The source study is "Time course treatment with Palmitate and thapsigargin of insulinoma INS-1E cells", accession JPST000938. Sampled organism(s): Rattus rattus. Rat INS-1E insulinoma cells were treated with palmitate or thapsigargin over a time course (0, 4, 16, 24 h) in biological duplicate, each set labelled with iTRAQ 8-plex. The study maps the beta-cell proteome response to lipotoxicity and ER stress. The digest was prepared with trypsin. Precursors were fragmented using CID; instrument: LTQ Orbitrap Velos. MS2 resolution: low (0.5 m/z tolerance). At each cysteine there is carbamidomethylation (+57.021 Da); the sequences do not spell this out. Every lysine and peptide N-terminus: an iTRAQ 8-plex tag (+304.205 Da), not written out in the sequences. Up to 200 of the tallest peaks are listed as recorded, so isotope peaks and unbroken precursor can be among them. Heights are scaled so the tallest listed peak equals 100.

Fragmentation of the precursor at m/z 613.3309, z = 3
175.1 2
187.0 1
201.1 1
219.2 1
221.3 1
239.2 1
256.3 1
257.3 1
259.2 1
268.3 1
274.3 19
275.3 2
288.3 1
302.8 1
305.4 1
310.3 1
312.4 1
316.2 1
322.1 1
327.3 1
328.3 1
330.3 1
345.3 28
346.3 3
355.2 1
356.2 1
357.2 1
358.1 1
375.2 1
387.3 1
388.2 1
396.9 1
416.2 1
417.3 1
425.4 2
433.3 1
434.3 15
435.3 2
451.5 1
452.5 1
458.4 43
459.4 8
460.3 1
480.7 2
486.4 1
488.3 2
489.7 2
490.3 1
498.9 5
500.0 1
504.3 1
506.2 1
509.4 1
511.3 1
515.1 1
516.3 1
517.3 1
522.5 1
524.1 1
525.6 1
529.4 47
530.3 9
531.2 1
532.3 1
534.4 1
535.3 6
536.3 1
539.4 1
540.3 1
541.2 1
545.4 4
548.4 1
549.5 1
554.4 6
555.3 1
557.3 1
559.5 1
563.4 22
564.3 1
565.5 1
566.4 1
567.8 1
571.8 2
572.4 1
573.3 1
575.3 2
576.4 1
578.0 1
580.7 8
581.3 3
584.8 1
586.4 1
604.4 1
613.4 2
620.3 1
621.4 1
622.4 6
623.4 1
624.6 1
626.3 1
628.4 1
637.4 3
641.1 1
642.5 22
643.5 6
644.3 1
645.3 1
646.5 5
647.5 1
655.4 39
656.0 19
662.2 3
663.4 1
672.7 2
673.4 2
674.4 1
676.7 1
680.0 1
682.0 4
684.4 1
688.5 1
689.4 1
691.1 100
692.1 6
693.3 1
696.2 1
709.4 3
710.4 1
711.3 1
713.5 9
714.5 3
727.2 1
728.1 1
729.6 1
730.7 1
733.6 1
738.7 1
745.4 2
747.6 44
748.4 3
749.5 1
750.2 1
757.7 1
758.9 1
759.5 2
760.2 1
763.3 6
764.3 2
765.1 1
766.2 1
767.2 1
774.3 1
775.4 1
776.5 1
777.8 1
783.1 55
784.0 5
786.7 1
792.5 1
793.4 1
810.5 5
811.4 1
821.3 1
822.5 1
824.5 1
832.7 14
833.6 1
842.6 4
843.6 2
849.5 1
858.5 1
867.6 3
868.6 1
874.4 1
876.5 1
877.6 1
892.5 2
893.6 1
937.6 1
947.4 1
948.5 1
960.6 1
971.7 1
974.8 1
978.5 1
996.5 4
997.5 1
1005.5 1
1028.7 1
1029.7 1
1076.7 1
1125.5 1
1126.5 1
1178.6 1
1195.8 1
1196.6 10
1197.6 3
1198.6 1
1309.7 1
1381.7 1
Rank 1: ETSSTGEEALALAVR - 0.99
Chemical formula: C70[13C]7H132N21[15N]O29 | Error: -1.5 ppm | Intensity explained: 76% | Residues the ladder does not order: none
Peak labels: y1+ = 175.1; y2+ = 274.3; y3+ = 345.3; y4+ = 458.4; y5+ = 529.4; y6+ = 642.5; y7+ = 713.5; y8+ = 842.6; b1+ = 434.3; b2+ = 535.3; b3+ = 622.4; b4+ = 709.4; b5+ = 810.5; b6+ = 867.6; b7+ = 996.5; b7++ = 498.9; b8++ = 563.4; b9+ = 1196.6; b10++ = 655.4; b11++ = 691.1; b12++ = 747.6; b13++ = 783.1; b14++ = 832.7; b8-H2O++ = 554.4; b10-H2O++ = 646.5; b11-H2O++ = 682.0; b1+ iso1 = 435.3; y4+ iso1 = 459.4; y5+ iso1 = 530.3; b2+ iso1 = 536.3; b3+ iso1 = 623.4; b4+ iso1 = 710.4; y7+ iso1 = 714.5; b5+ iso1 = 811.4; y8+ iso1 = 843.6; b6+ iso1 = 868.6; b7+ iso1 = 997.5; b9+ iso1 = 1197.6